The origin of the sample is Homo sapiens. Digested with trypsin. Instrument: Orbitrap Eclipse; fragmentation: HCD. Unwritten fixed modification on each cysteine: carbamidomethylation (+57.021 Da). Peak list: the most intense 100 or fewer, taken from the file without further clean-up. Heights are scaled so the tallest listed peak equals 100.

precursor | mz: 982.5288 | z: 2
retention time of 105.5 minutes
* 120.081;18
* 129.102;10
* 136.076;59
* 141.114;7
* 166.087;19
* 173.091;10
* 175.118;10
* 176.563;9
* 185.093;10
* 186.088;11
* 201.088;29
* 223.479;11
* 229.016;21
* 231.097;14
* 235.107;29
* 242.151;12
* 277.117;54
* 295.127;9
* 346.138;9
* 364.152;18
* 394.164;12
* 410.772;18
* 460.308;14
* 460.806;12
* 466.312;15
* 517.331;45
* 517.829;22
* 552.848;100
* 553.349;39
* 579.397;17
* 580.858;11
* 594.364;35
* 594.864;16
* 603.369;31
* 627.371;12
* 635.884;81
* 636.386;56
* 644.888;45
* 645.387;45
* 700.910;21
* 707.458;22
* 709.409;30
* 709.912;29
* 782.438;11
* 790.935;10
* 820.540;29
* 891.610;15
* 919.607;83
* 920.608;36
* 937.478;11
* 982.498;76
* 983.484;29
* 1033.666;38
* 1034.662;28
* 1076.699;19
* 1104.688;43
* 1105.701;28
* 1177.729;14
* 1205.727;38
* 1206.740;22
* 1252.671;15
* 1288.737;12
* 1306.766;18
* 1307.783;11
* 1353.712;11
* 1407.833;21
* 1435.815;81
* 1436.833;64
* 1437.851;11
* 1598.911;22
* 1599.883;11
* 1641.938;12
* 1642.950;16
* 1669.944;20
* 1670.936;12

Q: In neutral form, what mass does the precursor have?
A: 1963.043 Da, from (m/z − 1.00728) × 2.

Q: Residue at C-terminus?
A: F, that is, phenylalanine.

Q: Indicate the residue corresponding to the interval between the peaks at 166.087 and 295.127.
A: Between the peaks lies a gap of 129.040, matching glutamate (E), for which the residue mass is 129.043.

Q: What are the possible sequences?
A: RPLVLQLVNATTEYAEF
Reliability: 99%

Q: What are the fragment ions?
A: 120.081 [immonium F]; 136.076 [immonium Y]; 166.087 [y1]; 173.091 [internal-AT]; 186.088 [internal-NA]; 201.088 [internal-AE]; 231.097 [internal-TE]; 235.107 [internal-YA]; 242.151 [internal-LQ]; 277.117 [y2-H2O]; 295.127 [y2]; 346.138 [internal-EYA-H2O]; 364.152 [internal-EYA]; 394.164 [internal-TEY]; 460.308 [b8^2+]; 460.806 [b8^2+ 13C]; 466.312 [b4]; 517.331 [b9^2+]; 517.829 [b9^2+ 13C]; 552.848 [b10^2+]; 553.349 [b10^2+ 13C]; 579.397 [b5]; 594.364 [b11-H2O^2+]; 594.864 [b11-H2O^2+ 13C]; 603.369 [b11^2+]; 644.888 [b12-H2O^2+]; 645.387 [b12-H2O^2+ 13C]; 707.458 [b6]; 709.409 [b13-H2O^2+]; 709.912 [b13-H2O^2+ 13C]; 790.935 [b14-H2O^2+]; 820.540 [b7]; 891.610 [a8]; 919.607 [b8]; 920.608 [b8 13C]; 1033.666 [b9]; 1034.662 [b9 13C]; 1076.699 [a10]; 1104.688 [b10]; 1105.701 [b10 13C]; 1205.727 [b11]; 1206.740 [b11 13C]; 1306.766 [b12]; 1407.833 [a13]; 1435.815 [b13]; 1598.911 [b14]; 1641.938 [a15]; 1642.950 [a15 13C]; 1669.944 [b15]; 1670.936 [b15 13C]

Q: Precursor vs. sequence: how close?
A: The calculated m/z is 982.5280, so the error is +0.8 ppm.

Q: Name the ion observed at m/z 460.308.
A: You are looking at b8^2+ at m/z 460.308, which corresponds to the first 8 residues (RPLVLQLV), charge 2+.